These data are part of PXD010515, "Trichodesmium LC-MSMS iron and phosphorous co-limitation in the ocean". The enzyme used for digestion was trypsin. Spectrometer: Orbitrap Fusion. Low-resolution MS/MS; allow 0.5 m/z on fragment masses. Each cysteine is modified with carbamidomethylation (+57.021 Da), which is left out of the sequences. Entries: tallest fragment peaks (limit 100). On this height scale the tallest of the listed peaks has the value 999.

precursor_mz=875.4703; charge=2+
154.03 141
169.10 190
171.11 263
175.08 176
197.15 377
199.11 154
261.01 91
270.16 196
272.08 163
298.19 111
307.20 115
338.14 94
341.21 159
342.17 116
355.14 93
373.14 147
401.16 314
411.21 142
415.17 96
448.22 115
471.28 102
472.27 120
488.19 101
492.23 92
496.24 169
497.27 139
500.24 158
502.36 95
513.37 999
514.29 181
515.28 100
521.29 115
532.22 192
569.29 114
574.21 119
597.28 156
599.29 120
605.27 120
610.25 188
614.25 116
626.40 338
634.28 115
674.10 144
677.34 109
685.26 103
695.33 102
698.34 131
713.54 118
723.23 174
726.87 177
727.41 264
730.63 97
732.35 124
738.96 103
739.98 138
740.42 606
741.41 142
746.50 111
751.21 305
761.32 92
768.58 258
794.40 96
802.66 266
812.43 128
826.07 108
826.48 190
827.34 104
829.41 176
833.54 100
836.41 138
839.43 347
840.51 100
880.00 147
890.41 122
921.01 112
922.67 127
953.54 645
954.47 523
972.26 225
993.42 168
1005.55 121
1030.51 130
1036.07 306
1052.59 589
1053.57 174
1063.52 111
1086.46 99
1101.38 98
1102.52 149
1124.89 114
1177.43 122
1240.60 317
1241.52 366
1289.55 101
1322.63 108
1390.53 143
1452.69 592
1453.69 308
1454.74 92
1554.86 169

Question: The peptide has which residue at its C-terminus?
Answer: Arginine, symbol R.

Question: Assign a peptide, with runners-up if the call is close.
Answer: VPTPDGMVNVNIPAGIR
Probability: 0.99

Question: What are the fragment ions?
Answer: 169.10 = a2, 175.08 = y1, 197.15 = b2, 270.16 = a3 or y2-H2O, 298.19 = b3, 492.23 = b5-H2O, 496.24 = y5-NH3, 513.37 = y5, 514.29 = y5 isotope, 626.40 = y6, 698.34 = b7, 726.87 = y14^2, 740.42 = y7, 741.41 = y7 isotope, 826.07 = y16^2, 839.43 = y8, 840.51 = y8 isotope, 953.54 = y9, 993.42 = b10-NH3, 1052.59 = y10, 1053.57 = y10 isotope, 1240.60 = y12, 1452.69 = y14, 1453.69 = y14 isotope

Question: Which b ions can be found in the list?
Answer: b2, b3 and b7.

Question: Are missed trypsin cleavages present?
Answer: Zero.

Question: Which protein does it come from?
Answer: Heat shock protein DnaJ-like (Tery_4397, Q10WI9), residues 258 to 274.

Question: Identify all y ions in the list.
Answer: y1, y5, y6, y7, y8, y9, y10, y12, y14 and y16.